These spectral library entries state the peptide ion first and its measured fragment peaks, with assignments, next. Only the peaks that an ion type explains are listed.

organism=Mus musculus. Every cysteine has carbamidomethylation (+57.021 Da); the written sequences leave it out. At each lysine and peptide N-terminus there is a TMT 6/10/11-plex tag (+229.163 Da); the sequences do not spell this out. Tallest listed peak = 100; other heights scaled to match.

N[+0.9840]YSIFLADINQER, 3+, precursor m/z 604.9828
120.081=100 <imm. F>
136.076=35 <imm. Y>
158.093=7 <y(1)-NH3>
175.120=25 <y(1)>
201.124=15 <int(SI)>
229.119=8 <int(DI)>
230.171=40 <intact tag>
243.109=6 <int(NQ)>
300.156=6 <int(LAD)>
345.198=15 <b(1)>
480.267=6 <a(2)>
508.262=17 <b(2)>
529.238=8 <y(4)-NH3>
546.265=22 <y(4)>
567.299=13 <a(3)>
577.284=18 <b(3)-H2O>
595.294=76 <b(3)>
659.349=33 <y(5)>
680.384=26 <a(4)>
690.368=13 <b(4)-H2O>
708.379=70 <b(4)>
774.377=28 <y(6)>
827.453=11 <a(5)>
845.414=37 <y(7)>
855.448=39 <b(5)>
958.497=11 <y(8)>
Confidence: near certain, 99%

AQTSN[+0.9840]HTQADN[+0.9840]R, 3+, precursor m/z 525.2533
110.072=88 <imm. H>
112.087=4 <imm. R-NH3>
158.093=7 <y(1)-NH3>
175.120=51 <y(1)>
225.099=5 <int(N[+0.9840]H-CO)>
230.114=8 <int(QT)>
230.171=20 <intact tag>
253.094=5 <int(N[+0.9840]H)>
273.120=9 <y(2)-NH3>
273.213=8 <a(1)>
290.147=79 <y(2)>
301.208=16 <b(1)>
405.174=6 <y(3)>
412.687=6 <y(7)-H2O++>
426.215=5 <b(6)-H2O++>
429.267=22 <b(2)>
435.220=14 <b(6)++>
476.211=13 <y(4)>
476.739=10 <b(7)-H2O++>
485.745=6 <b(7)++>
502.320=5 <a(3)>
530.315=14 <b(3)>
586.260=6 <y(5)-H2O>
587.242=10 <y(5)-NH3>
604.270=22 <y(5)>
617.347=12 <b(4)>
705.318=40 <y(6)>
714.364=5 <b(5)-H2O>
732.375=100 <b(5)>
842.379=8 <y(7)>
Confidence: near certain, 99%

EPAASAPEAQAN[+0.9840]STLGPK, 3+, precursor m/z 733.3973
199.108=15 <int(PE-CO)>
200.104=12 <int(AQ)>
227.103=46 <int(PE)>
230.171=31 <intact tag>
298.140=26 <int(APE)>
331.219=9 <a(1)>
359.214=39 <b(1)>
376.277=30 <y(1)>
398.204=4 <int(PAASA)>
426.199=16 <int(PEAQ)>
456.267=4 <b(2)>
473.330=62 <y(2)>
497.237=4 <int(PEAQA)>
499.309=3 <a(3)>
512.340=3 <y(3)-H2O>
527.304=15 <b(3)>
530.351=83 <y(3)>
570.346=6 <a(4)>
598.341=28 <b(4)>
612.264=6 <int(PEAQAN[+0.9840])>
643.436=23 <y(4)>
657.379=7 <a(5)>
667.363=24 <b(5)-H2O>
685.373=56 <b(5)>
728.416=21 <a(6)>
738.401=20 <b(6)-H2O>
744.484=7 <y(5)>
756.411=100 <b(6)>
831.516=9 <y(6)>
946.543=8 <y(7)>
954.512=5 <a(8)>
982.507=22 <b(8)>
1017.580=5 <y(8)>
1053.544=13 <b(9)>
1181.603=4 <b(10)>
Confidence: near certain, 99%

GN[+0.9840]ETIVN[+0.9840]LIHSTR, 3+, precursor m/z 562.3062
110.072=86 <imm. H>
175.120=22 <y(1)>
230.171=67 <intact tag>
250.633=18 <y(4)++>
363.199=25 <y(3)>
402.220=22 <b(2)>
500.259=51 <y(4)>
531.261=41 <b(3)>
604.316=19 <a(4)>
613.343=27 <y(5)>
614.300=25 <b(4)-H2O>
632.311=100 <b(4)>
717.401=16 <a(5)>
726.428=21 <y(6)>
745.396=40 <b(5)>
841.455=35 <y(7)>
940.524=17 <y(8)>
959.492=49 <b(7)>
Confidence: near certain, 99%

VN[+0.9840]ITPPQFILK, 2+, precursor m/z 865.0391
120.081=16 <imm. F>
226.119=17 <int(PQ)>
230.171=100 <intact tag>
301.244=17 <a(1)>
323.172=13 <int(PPQ)>
329.239=15 <b(1)>
373.187=8 <int(PQF)>
376.276=32 <y(1)>
444.266=78 <b(2)>
470.241=14 <int(PPQF)>
489.360=17 <y(2)>
557.351=20 <b(3)>
583.325=10 <int(PPQFI)>
602.447=8 <y(3)>
640.389=8 <b(4)-H2O>
658.399=20 <b(4)>
749.515=9 <y(4)>
974.627=10 <y(6)>
1071.678=17 <y(7)>
Confidence: near certain, 99%